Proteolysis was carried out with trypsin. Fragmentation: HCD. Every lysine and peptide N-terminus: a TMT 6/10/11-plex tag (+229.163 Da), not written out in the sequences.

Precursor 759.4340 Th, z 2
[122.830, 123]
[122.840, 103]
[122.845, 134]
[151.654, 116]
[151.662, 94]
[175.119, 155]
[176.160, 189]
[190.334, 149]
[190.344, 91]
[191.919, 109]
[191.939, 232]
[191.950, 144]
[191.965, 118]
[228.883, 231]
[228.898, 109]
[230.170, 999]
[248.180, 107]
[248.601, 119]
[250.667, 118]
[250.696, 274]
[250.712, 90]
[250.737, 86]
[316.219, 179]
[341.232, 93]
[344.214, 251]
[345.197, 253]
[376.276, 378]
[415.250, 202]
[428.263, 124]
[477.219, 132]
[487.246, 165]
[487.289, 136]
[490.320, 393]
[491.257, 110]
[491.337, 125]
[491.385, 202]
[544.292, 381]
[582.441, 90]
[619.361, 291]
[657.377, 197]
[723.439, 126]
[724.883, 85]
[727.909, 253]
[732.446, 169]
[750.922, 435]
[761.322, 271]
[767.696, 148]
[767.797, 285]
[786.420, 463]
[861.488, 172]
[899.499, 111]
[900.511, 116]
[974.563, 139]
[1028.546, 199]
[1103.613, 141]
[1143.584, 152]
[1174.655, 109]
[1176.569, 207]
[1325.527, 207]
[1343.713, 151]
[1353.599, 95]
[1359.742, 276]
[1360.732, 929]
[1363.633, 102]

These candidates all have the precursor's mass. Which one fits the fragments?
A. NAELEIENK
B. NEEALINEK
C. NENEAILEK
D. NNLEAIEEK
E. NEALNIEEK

A fits best.

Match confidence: secure
Matched peaks:
| m/z | ion |
|---|---|
| 230.170 | whole tag |
| 316.219 | a1 |
| 344.214 | b1 |
| 376.276 | y1 |
| 415.250 | b2 |
| 490.320 | y2 |
| 544.292 | b3 |
| 619.361 | y3 |
| 657.377 | b4 |
| 732.446 | y4 |
| 750.922 | parent-NH3++ |
| 786.420 | b5 |
| 861.488 | y5 |
| 899.499 | b6 |
| 974.563 | y6 |
| 1028.546 | b7 |
| 1103.613 | y7 |
| 1174.655 | y8 |